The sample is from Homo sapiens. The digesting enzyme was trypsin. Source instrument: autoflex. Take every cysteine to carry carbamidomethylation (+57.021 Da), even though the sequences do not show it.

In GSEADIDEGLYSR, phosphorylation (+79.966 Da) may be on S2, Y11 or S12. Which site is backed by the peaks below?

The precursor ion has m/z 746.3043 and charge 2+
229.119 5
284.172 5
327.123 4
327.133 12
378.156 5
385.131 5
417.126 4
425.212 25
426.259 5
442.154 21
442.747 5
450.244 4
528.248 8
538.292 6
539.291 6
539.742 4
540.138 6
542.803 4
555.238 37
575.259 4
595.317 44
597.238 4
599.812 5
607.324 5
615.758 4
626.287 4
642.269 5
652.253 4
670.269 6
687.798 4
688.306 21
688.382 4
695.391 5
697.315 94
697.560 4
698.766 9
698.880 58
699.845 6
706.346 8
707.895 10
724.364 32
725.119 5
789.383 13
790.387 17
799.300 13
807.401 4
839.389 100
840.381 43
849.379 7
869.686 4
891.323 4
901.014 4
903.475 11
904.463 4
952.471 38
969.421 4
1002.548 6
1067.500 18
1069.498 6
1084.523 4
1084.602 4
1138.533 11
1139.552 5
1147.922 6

The site turns out to be S2: GS(+79.97)EADIDEGLYSR. The site that agrees with y5 at 595.317, y7 at 839.389 and y8 at 952.471 is S2 and not Y11. Ion evidence (y5 at 595.317, y7 at 839.389 and y8 at 952.471) fits S2, not S12.

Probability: 99%
Fragment annotation: [(229.119, "internal DI"), (327.133, "b4-H3PO4"), (425.212, "y3"), (442.154, "b5-H3PO4"), (538.292, "y4"), (540.138, "b5"), (555.238, "b6-H3PO4"), (595.317, "y5"), (670.269, "b7-H3PO4"), (697.315, "parent-H3PO4++"), (706.346, "y6-H2O"), (724.364, "y6"), (799.300, "b8-H3PO4"), (839.389, "y7"), (952.471, "y8"), (969.421, "b10-H3PO4"), (1067.500, "y9"), (1138.533, "y10")]